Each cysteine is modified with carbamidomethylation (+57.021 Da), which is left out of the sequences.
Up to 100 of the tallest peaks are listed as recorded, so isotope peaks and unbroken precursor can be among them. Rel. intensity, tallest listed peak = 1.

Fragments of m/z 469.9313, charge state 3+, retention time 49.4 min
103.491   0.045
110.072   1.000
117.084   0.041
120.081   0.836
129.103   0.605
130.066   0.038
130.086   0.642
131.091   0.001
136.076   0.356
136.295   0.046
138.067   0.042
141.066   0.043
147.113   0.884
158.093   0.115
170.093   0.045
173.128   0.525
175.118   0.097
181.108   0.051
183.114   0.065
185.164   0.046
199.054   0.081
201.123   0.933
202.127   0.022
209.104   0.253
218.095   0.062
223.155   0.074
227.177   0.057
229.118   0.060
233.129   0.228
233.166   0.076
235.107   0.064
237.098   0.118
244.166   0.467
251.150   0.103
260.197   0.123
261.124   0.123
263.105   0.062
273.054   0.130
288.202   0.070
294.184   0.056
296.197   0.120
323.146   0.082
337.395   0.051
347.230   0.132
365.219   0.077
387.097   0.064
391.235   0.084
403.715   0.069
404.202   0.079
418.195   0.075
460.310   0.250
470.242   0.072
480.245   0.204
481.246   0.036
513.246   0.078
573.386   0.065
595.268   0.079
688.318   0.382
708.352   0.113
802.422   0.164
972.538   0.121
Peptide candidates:
- NAHIHDFILSLK | 99%
Modified residues: none
Molecular formula: C65H102N18O17
Theoretical neutral mass: 1406.7670 Da
Explained intensity: 69%
Backbone bonds with an ion: 8 of 11
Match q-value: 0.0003
Source protein: ABC transporter ATP-binding protein/permease (TPE_2324, S6A1M6)
Position in protein: 458-469
Observed mass: 1406.772 Da
What each peak is: 147.11 = y1+ +K, 260.20 = y2+ +L, 347.23 = y3+ +S, 460.31 = y4+ +L, 573.39 = y5+ +I, 972.54 = y8+ +HDF, 323.15 = b3+ +NAH, 688.32 = b6+ +IHD, 418.20 = b7++ +F, 129.10 = y1-H2O+, 130.09 = y1-NH3+, 158.09 = a2+, 173.13 = int LS-CO, 181.11 = int AH-CO, 183.11 = int LS-H2O, 201.12 = int LS, 209.10 = int AH, 223.16 = int HI-CO, 227.18 = int IL, 235.11 = int DF-CO, 251.15 = int HI, 263.11 = int DF, 513.25 = int IHDF, 110.07 = imm H, 120.08 = imm F, 131.09 = y1-NH3+ iso1, 202.13 = int LS iso1

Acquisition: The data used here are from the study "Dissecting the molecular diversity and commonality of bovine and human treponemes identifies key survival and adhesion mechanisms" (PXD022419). Recorded for this sample: organism: Treponema pedis; material: cell pellet. The peptides come from proteins digested with trypsin. MS/MS acquired on Q Exactive.